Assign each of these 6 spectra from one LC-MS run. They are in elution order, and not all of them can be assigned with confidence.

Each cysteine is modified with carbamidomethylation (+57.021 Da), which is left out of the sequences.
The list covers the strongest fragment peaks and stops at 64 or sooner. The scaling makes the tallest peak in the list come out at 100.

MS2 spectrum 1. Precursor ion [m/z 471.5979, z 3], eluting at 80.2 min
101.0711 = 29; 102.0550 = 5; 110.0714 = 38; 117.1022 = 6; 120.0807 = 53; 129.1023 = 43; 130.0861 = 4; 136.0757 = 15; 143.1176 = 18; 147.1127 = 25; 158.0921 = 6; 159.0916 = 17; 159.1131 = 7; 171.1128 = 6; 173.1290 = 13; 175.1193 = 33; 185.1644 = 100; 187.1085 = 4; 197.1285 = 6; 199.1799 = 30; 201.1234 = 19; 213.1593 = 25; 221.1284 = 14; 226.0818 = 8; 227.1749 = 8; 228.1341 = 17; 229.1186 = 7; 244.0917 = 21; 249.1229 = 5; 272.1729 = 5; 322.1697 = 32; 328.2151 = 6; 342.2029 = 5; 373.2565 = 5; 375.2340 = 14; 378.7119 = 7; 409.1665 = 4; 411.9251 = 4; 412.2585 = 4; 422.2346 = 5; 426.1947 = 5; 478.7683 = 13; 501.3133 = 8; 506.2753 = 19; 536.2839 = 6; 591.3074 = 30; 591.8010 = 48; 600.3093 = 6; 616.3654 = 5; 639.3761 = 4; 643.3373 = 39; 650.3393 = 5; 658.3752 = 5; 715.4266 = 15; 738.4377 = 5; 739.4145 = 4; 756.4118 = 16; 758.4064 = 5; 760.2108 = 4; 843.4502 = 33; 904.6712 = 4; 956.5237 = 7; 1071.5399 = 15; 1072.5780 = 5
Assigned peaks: 175.1193 -> y_1, 375.2340 -> y_3, 506.2753 -> y_4, 643.3373 -> y_5, 322.1697 -> y_5++, 756.4118 -> y_6, 378.7119 -> y_6++, 843.4502 -> y_7, 422.2346 -> y_7++, 956.5237 -> y_8, 478.7683 -> y_8++, 536.2839 -> y_9++, 600.3093 -> y_10++, 213.1593 -> b_2, 158.0921 -> y_1-NH3, 591.3074 -> y_10-H2O++, 591.8010 -> y_10-NH3++, 185.1644 -> a_2, 173.1290 -> internal-LS-CO, 201.1234 -> internal-LS, 228.1341 -> internal-VQ, 229.1186 -> internal-DL, 244.0917 -> internal-QD, 101.0711 -> Imm-Q, 110.0714 -> Imm-H
Best candidate: IVQDLSLHMSLR with an M+1 precursor (98%)
Mods: none
Formula: C61H106N18O18S
Explained intensity: 59%

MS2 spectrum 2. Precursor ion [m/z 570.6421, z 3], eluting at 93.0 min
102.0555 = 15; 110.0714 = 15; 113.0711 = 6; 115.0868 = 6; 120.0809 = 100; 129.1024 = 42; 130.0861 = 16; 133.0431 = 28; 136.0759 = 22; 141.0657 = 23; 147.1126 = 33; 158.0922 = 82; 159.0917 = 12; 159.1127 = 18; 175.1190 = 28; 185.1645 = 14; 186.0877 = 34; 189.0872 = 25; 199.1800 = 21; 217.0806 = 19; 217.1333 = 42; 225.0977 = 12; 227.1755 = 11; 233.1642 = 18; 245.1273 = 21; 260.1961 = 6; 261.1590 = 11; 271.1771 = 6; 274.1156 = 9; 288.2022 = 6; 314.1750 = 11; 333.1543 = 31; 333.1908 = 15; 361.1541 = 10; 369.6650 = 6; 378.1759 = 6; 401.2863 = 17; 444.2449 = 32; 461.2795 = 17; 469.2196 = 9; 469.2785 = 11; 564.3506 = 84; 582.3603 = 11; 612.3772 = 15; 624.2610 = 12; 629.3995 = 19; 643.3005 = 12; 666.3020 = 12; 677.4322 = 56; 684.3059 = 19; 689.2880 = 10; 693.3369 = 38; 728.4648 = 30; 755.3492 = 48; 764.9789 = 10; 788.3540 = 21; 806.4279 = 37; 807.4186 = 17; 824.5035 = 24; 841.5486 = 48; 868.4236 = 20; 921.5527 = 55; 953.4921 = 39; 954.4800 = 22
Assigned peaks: 175.1190 -> y_1, 288.2022 -> y_2, 401.2863 -> y_3, 564.3506 -> y_4, 677.4322 -> y_5, 824.5035 -> y_6, 921.5527 -> y_7, 461.2795 -> y_7++, 217.0806 -> b_2, 444.2449 -> b_4, 788.3540 -> b_7, 158.0922 -> y_1-NH3, 271.1771 -> y_2-NH3, 189.0872 -> a_2, 102.0555 -> Imm-E, 120.0809 -> Imm-F, 133.0431 -> Imm-C(cam), 136.0759 -> Imm-Y
Best candidate: SEKVPSCPFIYIIR with an M+1 precursor (99%)
Mods: only the fixed ones
Formula: C79H125N19O21S
Explained intensity: 42%

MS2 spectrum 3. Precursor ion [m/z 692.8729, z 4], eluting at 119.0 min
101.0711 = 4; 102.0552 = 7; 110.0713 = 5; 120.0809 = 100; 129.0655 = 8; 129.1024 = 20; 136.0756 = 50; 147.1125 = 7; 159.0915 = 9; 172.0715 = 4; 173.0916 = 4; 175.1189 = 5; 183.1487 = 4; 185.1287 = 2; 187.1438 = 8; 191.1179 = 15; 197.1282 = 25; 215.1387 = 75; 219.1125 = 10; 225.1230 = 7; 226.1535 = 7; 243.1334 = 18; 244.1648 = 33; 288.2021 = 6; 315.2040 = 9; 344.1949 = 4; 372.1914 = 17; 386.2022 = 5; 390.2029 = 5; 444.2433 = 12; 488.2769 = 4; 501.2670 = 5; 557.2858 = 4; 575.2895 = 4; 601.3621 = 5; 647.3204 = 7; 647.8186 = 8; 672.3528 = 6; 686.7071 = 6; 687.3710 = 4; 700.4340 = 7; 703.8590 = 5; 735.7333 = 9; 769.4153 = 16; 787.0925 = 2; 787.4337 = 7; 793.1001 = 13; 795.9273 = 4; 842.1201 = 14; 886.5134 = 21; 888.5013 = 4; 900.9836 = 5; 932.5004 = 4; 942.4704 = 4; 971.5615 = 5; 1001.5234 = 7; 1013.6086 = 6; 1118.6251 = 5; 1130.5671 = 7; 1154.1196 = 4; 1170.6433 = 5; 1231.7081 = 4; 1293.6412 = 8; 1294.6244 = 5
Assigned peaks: 147.1125 -> y_1, 244.1648 -> y_2, 315.2040 -> y_3, 444.2433 -> y_4, 672.3528 -> y_6, 1001.5234 -> y_9, 501.2670 -> y_9++, 1130.5671 -> y_10, 1293.6412 -> y_11, 647.3204 -> y_11++, 703.8590 -> y_12++, 795.9273 -> y_14++, 900.9836 -> y_16++, 686.7071 -> y_18+++, 735.7333 -> y_19+++, 769.4153 -> y_20+++, 793.1001 -> y_21+++, 842.1201 -> y_22+++, 243.1334 -> b_2, 390.2029 -> b_3, 129.1024 -> y_1-H2O, 226.1535 -> y_2-H2O, 225.1230 -> b_2-H2O, 372.1914 -> b_3-H2O, 102.0552 -> a_1, 215.1387 -> a_2, 173.0916 -> internal-AT, 185.1287 -> internal-LA, 191.1179 -> internal-FA-CO, 219.1125 -> internal-FA, 120.0809 -> Imm-F, 136.0756 -> Imm-Y, 647.8186 -> y_11++ iso1
Best candidate: EIFATFTRPLALLYENSKLDEAPK with an M+2 precursor (99%)
Mods: none
Formula: C128H200N30O38
Explained intensity: 73%

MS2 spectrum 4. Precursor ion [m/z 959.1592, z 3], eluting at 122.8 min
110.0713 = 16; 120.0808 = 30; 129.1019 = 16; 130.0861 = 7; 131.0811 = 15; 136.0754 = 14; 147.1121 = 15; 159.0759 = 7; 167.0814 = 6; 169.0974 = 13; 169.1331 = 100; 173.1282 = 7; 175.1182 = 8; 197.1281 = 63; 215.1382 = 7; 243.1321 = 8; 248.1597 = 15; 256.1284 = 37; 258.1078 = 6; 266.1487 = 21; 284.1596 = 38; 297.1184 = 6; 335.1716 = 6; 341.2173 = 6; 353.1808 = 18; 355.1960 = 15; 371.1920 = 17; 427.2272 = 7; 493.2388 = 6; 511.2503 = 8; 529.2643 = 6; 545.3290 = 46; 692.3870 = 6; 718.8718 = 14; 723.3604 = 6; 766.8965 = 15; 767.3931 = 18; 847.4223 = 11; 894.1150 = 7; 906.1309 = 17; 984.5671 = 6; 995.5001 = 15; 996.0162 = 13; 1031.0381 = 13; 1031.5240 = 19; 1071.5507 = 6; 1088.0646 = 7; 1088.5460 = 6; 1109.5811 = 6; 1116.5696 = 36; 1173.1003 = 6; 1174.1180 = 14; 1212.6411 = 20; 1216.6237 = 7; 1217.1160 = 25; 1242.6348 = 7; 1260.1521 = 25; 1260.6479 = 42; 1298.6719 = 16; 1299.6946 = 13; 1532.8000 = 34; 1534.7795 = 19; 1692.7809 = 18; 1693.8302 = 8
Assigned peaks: 147.1121 -> y_1, 248.1597 -> y_2, 545.3290 -> y_5, 692.3870 -> y_6, 1071.5507 -> y_9, 1298.6719 -> y_12, 1532.8000 -> y_14, 766.8965 -> y_14++, 995.5001 -> y_18++, 1031.0381 -> y_19++, 1088.0646 -> y_20++, 1116.5696 -> y_21++, 1173.1003 -> y_22++, 1216.6237 -> y_23++, 1260.1521 -> y_24++, 159.0759 -> b_2, 256.1284 -> b_3, 355.1960 -> b_4, 529.2643 -> b_6, 129.1019 -> y_1-H2O, 130.0861 -> y_1-NH3, 511.2503 -> b_6-H2O, 131.0811 -> a_2, 266.1487 -> internal-PVS-H2O, 284.1596 -> internal-PVS, 371.1920 -> internal-PVSS, 110.0713 -> Imm-H, 120.0808 -> Imm-F, 767.3931 -> y_14++ iso1, 1217.1160 -> y_23++ iso1, 1260.6479 -> y_24++ iso1
Best candidate: SAPVSSIGNAALLCPHGGLMFTFPSLTK with an M+2 precursor (99%)
Mods: only the fixed ones
Formula: C129H205N33O37S2
Explained intensity: 54%

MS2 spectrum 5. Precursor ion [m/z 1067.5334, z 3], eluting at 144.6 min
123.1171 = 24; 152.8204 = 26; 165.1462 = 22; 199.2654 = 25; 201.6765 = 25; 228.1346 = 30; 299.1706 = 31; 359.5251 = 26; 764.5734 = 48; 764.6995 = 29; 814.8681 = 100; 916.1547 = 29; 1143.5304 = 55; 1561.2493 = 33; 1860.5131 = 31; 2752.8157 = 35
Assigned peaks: 1143.5304 -> y_10, 814.8681 -> y_14++, 228.1346 -> b_2, 299.1706 -> b_3
Best candidate: LNALSFLVLLEDGSVPCEVPHFASPTACR with an M+1 precursor (60%)

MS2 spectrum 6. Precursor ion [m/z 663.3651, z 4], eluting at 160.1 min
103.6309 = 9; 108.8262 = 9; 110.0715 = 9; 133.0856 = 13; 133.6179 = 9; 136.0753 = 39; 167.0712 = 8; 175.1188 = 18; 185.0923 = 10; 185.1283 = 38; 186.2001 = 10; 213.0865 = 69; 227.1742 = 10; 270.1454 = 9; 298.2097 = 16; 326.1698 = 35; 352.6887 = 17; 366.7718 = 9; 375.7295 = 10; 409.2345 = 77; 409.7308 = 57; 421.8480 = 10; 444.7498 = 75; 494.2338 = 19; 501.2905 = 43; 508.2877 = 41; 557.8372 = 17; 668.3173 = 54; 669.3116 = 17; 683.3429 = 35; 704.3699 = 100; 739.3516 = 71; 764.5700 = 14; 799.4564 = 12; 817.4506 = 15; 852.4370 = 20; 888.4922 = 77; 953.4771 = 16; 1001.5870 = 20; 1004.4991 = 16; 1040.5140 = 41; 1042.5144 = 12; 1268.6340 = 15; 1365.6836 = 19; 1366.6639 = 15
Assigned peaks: 175.1188 -> y_1, 508.2877 -> y_4, 668.3173 -> y_5, 739.3516 -> y_6, 852.4370 -> y_7, 953.4771 -> y_8, 1040.5140 -> y_9, 1268.6340 -> y_11, 1365.6836 -> y_12, 683.3429 -> y_12++, 494.2338 -> b_5, 704.3699 -> b_7, 352.6887 -> b_7++, 817.4506 -> b_8, 409.2345 -> b_8++, 888.4922 -> b_9, 444.7498 -> b_9++, 1001.5870 -> b_10, 501.2905 -> b_10++, 557.8372 -> b_11++, 185.0923 -> internal-DP-CO, 185.1283 -> internal-AI, 213.0865 -> internal-DP, 227.1742 -> internal-LL, 298.2097 -> internal-LLA, 326.1698 -> internal-IDP, 110.0715 -> Imm-H, 136.0753 -> Imm-Y
Best candidate: HGAIDPLLALLAVPDLSTLACGYLR with an M+1 precursor (99%)
Mods: only the fixed ones
Formula: C120H197N31O34S
Explained intensity: 81%

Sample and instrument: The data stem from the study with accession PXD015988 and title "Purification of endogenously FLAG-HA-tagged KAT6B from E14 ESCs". Sample: Mus musculus. Sample conditions: strain: E14 embryonic stem cells; material: nuclear extract; genotype: endogenous N-terminal FLAG-HA-tagged Kat6b; treatment: FLAG affinity purification, bait KAT6B; extract: anti-FLAG pull-down eluate, in-gel trypsin digest. Digestion: trypsin. Spectra were acquired by HCD fragmentation; the instrument was Orbitrap Fusion Lumos.